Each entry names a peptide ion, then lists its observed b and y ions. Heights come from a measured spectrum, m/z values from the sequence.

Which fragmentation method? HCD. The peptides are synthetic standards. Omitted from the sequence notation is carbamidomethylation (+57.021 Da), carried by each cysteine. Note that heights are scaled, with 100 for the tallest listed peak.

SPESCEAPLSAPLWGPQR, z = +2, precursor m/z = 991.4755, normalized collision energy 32
[1221.674, 100.0] "y11";
[853.468, 48.5] "y7";
[457.252, 30.0] "y4";
[761.277, 26.1] "b7";
[1292.711, 23.4] "y12";
[314.135, 21.3] "b3";
[1011.537, 19.6] "y9";
[924.505, 17.6] "y8";
[690.240, 15.6] "b6";
[643.331, 10.9] "y5";
[185.092, 9.8] "b2";
[401.167, 9.3] "b4";
[1421.754, 8.2] "y13";
[400.230, 6.3] "y3";
[561.197, 5.8] "b5";
[1124.621, 4.2] "y10";
[175.119, 3.9] "y1";
[1129.483, 3.8] "b11";
[971.414, 3.7] "b9";
[1581.784, 3.0] "y14";
[756.415, 2.3] "y6";
[1058.446, 2.0] "b10";
[858.330, 2.0] "b8";
[611.341, 1.9] "y11++";
[1668.816, 1.8] "y15";
[947.959, 1.2] "y17++";
[1797.859, 0.4] "y16";
[1339.620, 0.4] "b13";
[646.859, 0.4] "y12++";
[303.178, 0.3] "y2"

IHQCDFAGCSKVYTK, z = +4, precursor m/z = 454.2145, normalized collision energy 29
[507.258, 100.0] "y9++";
[471.739, 72.9] "y8++";
[654.266, 41.6] "b5";
[580.792, 25.7] "y10++";
[147.113, 25.1] "y1";
[251.150, 22.5] "b2";
[443.229, 17.9] "y7++";
[379.209, 17.3] "b3";
[725.419, 15.8] "y6";
[327.637, 15.2] "b5++";
[411.224, 10.6] "y3";
[248.160, 9.8] "y2";
[539.240, 7.8] "b4";
[510.292, 7.0] "y4";
[801.335, 7.0] "b6";
[942.471, 6.7] "y8";
[638.306, 6.6] "y11++";
[567.589, 4.9] "y14+++";
[885.450, 3.8] "y7";
[387.530, 2.7] "y10+++";
[1013.508, 2.7] "y9";
[270.123, 2.4] "b4++";
[338.508, 1.8] "y9+++"

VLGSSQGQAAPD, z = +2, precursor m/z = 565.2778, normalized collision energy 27
[231.098, 100.0] "y2";
[899.458, 12.2] "b10";
[828.421, 6.6] "b9";
[302.135, 3.8] "y3";
[213.160, 2.3] "b2";
[757.384, 2.1] "b8";
[572.304, 1.7] "b6";
[629.325, 1.0] "b7";
[501.230, 0.9] "y5"

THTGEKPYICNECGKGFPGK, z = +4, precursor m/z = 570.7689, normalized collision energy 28
[681.320, 100.0] "y18+++";
[239.114, 72.1] "b2";
[542.918, 23.6] "y14+++";
[647.638, 20.3] "y17+++";
[813.874, 18.2] "y14++";
[301.187, 17.4] "y3";
[683.816, 12.5] "y12++";
[505.277, 11.8] "y5";
[627.274, 11.0] "y11++";
[147.113, 9.8] "y1";
[340.162, 8.9] "b3";
[765.347, 8.7] "y13++";
[425.716, 7.3] "y8++";
[654.321, 6.4] "b6";
[690.393, 6.2] "y7";
[711.988, 4.8] "b19+++";
[651.301, 4.8] "b11++";
[204.134, 4.2] "y2";
[547.258, 3.9] "y10++"

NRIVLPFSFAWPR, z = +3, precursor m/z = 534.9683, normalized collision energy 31
[596.388, 100.0] "b5";
[529.288, 52.1] "y4";
[676.357, 43.7] "y5";
[763.389, 41.7] "y6";
[483.304, 29.4] "b4";
[347.224, 22.0] "b6++";
[458.251, 21.5] "y3";
[927.541, 16.3] "b8";
[272.172, 9.8] "y2";
[840.509, 8.4] "b7";
[910.457, 8.1] "y7";
[175.119, 7.8] "y1";
[298.698, 6.0] "b5++";
[1007.510, 5.5] "y8"

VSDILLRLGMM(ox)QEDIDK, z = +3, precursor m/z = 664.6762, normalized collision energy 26
[903.460, 100.0] "y15++";
[789.405, 90.5] "y13++";
[946.976, 83.9] "y16++";
[732.863, 49.6] "y12++";
[845.947, 29.5] "y14++";
[302.135, 23.7] "b3";
[187.108, 22.5] "b2";
[676.321, 16.4] "y11++";
[415.219, 9.4] "b4";
[528.303, 5.6] "b5";
[619.293, 4.5] "y5";
[147.113, 4.3] "y1";
[399.248, 3.5] "b7++";
[262.140, 3.0] "y2";
[923.458, 2.2] "b16++";
[375.224, 2.1] "y3";
[490.251, 2.0] "y4";
[1082.449, 1.7] "y9";
[809.402, 1.6] "b14++";
[747.352, 1.6] "y6";
[598.270, 1.4] "y10++"

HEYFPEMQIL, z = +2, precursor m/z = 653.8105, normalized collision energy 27
[1062.435, 100.0] "b8";
[803.336, 79.7] "b6";
[934.376, 29.9] "b7";
[577.241, 29.0] "b4";
[245.186, 25.2] "y2";
[467.692, 18.5] "b7++";
[402.172, 11.3] "b6++";
[588.263, 7.3] "b9++";
[132.102, 7.2] "y1";
[1175.519, 6.8] "b9";
[531.721, 6.3] "b8++";
[730.380, 5.5] "y6";
[430.172, 5.0] "b3";
[373.245, 4.3] "y3";
[267.109, 3.9] "b2"

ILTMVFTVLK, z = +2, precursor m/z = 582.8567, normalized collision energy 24
[938.538, 100.0] "y8";
[227.175, 37.9] "b2";
[706.450, 16.8] "y6";
[837.490, 16.2] "y7";
[607.381, 12.1] "y5";
[1051.622, 9.8] "y9";
[328.223, 9.7] "b3";
[469.773, 4.8] "y8++";
[460.313, 3.5] "y4";
[147.113, 3.0] "y1";
[558.332, 2.0] "b5";
[260.197, 1.7] "y2";
[526.315, 1.7] "y9++";
[459.264, 1.5] "b4";
[359.265, 1.3] "y3";
[419.249, 0.6] "y7++"

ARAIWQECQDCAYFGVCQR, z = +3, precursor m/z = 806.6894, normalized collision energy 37
[619.298, 100.0] "y5";
[766.366, 79.6] "y6";
[175.119, 68.6] "y1";
[929.430, 67.7] "y7";
[412.267, 45.9] "b4";
[855.447, 43.6] "b7";
[726.405, 43.2] "b6";
[463.208, 39.4] "y3";
[1000.467, 36.7] "y8";
[598.346, 30.6] "b5";
[1160.498, 25.8] "y9";
[1015.478, 16.0] "b8";
[1258.563, 14.5] "b10";
[1275.525, 14.4] "y10";
[303.178, 11.2] "y2"

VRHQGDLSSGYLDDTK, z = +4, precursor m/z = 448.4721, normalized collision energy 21
[519.260, 100.0] "b10++";
[591.298, 73.0] "y5";
[478.214, 72.8] "y4";
[600.791, 48.7] "b11++";
[296.153, 23.0] "y5++";
[248.160, 18.8] "y2";
[447.233, 11.6] "b8++";
[403.717, 10.9] "b7++";
[754.362, 9.1] "y6";
[1037.512, 7.8] "b10";
[363.187, 7.7] "y3";
[347.175, 7.5] "b6++";
[377.685, 6.6] "y6++";
[490.749, 6.5] "b9++";
[147.113, 4.8] "y1";
[811.383, 4.5] "y7";
[693.343, 1.6] "b6";
[239.611, 1.3] "y4++";
[806.427, 1.3] "b7";
[521.294, 1.1] "b4";
[406.195, 1.0] "y7++"